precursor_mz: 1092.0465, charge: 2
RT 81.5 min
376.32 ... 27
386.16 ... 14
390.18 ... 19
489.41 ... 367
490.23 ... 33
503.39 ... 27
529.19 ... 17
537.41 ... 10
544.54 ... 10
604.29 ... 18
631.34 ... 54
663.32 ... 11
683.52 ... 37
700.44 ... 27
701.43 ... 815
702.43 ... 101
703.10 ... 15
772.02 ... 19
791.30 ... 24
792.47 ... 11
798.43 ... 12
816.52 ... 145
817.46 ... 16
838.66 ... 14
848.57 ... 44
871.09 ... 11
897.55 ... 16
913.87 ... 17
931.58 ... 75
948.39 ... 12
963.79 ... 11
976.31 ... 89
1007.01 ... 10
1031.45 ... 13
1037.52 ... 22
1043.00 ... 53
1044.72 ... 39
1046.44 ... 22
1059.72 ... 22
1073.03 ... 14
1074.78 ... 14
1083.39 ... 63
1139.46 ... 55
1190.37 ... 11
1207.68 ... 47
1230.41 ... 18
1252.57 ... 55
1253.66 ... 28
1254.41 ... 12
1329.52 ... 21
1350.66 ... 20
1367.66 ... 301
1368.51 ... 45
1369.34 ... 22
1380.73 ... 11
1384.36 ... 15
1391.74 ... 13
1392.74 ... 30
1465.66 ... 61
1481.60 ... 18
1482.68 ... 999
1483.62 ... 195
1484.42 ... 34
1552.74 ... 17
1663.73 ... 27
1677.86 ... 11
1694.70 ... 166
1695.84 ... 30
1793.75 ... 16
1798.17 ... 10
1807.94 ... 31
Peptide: (+229.16)-C(+57.02)IQC(+57.02)GQYLDDPDLK(+229.16)
Certainty: 0.99
PTMs: a TMT 6/10/11-plex tag on the N-terminus, carbamidomethylation on C1, carbamidomethylation on C4 and a TMT 6/10/11-plex tag on K14; Theoretical neutral mass: 2182.0804 Da; Precursor error: -0.9 ppm; Share of listed intensity explained: 85%; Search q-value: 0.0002; Protein match: DNA (cytosine-5)-methyltransferase 1 (DNMT1, P26358)
Identified fragments: 376.32 y1; 489.41 y2; 490.23 y2+i; 503.39 b2; 631.34 b3; 683.52 y4-18; 701.43 y4; 702.43 y4+i; 791.30 b4; 792.47 b4+i; 816.52 y5; 817.46 y5+i; 848.57 b5; 931.58 y6; 976.31 b6; 1044.72 y7; 1139.46 b7; 1207.68 y8; 1252.57 b8; 1253.66 b8+i; 1350.66 b9-17; 1367.66 b9; 1368.51 b9+i; 1392.74 y10; 1465.66 b10-17; 1482.68 b10; 1483.62 b10+i; 1663.73 y12-17; 1694.70 b12; 1695.84 b12+i; 1807.94 b13

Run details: This sample is of Homo sapiens origin. Conditions of this sample: fraction: 17. Cleavage enzyme: trypsin. MS2 spectra: CID, acquired on Orbitrap Fusion Lumos. MS2 resolution: low (0.5 m/z tolerance).